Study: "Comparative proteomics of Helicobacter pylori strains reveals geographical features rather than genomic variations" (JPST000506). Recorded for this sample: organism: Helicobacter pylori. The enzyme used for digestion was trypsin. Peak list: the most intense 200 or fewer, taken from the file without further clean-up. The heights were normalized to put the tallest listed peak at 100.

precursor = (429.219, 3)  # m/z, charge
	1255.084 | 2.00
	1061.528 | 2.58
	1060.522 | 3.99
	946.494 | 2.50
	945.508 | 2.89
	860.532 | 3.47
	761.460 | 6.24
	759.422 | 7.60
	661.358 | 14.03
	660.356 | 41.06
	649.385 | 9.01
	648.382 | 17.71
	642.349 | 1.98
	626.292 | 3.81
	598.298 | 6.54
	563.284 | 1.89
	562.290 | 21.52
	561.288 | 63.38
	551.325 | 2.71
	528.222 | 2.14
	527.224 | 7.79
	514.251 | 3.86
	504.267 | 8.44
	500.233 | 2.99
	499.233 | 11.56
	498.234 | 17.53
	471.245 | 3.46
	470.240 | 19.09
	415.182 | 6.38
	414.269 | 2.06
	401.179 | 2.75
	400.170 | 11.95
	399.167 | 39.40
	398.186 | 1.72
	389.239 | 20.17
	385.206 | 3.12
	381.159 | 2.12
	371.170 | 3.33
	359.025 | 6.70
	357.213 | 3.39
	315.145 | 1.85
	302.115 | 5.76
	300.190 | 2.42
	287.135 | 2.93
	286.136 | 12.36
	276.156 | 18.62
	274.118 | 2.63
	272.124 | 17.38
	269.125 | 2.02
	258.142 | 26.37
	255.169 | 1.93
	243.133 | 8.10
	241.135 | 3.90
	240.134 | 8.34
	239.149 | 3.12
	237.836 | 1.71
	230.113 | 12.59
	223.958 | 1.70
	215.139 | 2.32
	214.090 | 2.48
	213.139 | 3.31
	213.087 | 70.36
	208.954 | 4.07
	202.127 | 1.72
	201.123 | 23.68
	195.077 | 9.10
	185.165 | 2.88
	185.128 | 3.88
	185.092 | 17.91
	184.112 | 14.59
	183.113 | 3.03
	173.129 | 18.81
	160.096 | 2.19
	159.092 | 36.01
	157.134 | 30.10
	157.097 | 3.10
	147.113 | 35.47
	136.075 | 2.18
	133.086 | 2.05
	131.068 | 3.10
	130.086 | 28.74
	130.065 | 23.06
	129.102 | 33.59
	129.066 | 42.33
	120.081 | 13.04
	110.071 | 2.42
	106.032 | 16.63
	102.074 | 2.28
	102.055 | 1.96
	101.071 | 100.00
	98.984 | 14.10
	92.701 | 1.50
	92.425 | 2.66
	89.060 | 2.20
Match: GAPDWVVGDLEK
Estimated confidence: 99%
Close rivals: nothing close
Chemical formula: C58H88N14O19
Calculated monoisotopic mass: 1284.6350 Da
Cleavages seen: 10 of 11
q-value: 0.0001
Residues the ladder does not order: G1-A2
Assigned peaks: 147.113 (y(1)); 276.156 (y(2)); 389.239 (y(3)); 504.267 (y(4)); 561.288 (y(5)); 660.356 (y(6)); 759.422 (y(7)); 945.508 (y(8)); 1060.522 (y(9)); 129.066 (b(2)); 527.224 (b(5)); 626.292 (b(6)); 129.102 (y(1)-H2O); 130.086 (y(1)-NH3); 258.142 (y(2)-H2O); 642.349 (y(6)-H2O); 101.071 (a(2)); 499.233 (a(5)); 598.298 (a(6)); 157.097 (internal VG); 185.092 (internal PD-CO); 213.087 (internal PD); 215.139 (internal LE-CO); 243.133 (internal LE); 272.124 (internal VGD); 274.118 (internal DW-CO); 302.115 (internal DW); 385.206 (internal VGDL); 399.167 (internal PDW); 401.179 (internal DWV); 415.182 (internal GDLE); 498.234 (internal PDWV); 102.055 (imm. E); 159.092 (imm. W); 102.074 (a(2) iso1); 160.096 (imm. W iso1); 214.090 (internal PD iso1); 400.170 (internal PDW iso1); 500.233 (a(5) iso1); 562.290 (y(5) iso1); 661.358 (y(6) iso1); 1061.528 (y(9) iso1)